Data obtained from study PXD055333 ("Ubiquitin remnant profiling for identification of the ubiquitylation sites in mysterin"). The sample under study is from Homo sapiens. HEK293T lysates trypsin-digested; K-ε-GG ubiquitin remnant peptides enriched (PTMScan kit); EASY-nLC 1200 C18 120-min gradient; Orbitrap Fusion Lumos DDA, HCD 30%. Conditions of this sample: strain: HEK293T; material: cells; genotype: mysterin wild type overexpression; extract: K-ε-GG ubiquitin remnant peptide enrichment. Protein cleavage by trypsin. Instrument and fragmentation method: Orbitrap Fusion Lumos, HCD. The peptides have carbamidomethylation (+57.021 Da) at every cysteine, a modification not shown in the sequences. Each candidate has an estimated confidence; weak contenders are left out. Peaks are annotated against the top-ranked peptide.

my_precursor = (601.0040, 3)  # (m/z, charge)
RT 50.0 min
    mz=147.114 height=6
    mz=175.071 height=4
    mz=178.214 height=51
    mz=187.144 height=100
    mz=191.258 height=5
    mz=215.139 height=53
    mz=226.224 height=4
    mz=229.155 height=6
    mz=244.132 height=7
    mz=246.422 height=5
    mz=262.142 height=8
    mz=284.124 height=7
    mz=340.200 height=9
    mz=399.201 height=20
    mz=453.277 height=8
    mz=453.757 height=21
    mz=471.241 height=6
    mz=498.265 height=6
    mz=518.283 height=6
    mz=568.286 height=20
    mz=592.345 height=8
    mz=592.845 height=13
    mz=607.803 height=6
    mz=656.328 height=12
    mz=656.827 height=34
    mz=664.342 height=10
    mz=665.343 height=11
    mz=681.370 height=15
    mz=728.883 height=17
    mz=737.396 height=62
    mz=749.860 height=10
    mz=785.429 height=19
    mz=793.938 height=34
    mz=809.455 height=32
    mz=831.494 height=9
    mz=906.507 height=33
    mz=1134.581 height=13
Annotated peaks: y1 +K = 147.114; y2 +D = 262.142; y3 +H = 399.201; y4 +V = 498.265; y7 +PTI = 809.455; y8 +P = 906.507; y8²⁺ = 453.757; y10 +NN = 1134.581; y12²⁺ +PK[GG] = 737.396; y13²⁺ +L = 793.938; b2 +TI = 215.139; y2-H2O = 244.132; y12-NH3²⁺ = 728.883; y13-NH3²⁺ = 785.429; a2 = 187.144; int. PK[GG] = 340.200; int. PK[GG]NN = 568.286; int. PK[GG]NNP = 665.343
Plausible peptides:
1. TILPK[GG]NNPPTIVHDK, confident, 99%
PTMs: a diglycine remnant of ubiquitin on K5
Formula: C80H133N23O24
Calculated mass: 1799.9894 Da
Matched intensity: 68%
Cleavages seen: 9 of 14
Protein match: Target of Myb1 membrane trafficking protein (TOM1, O60784)
Measured neutral mass: 1799.990 Da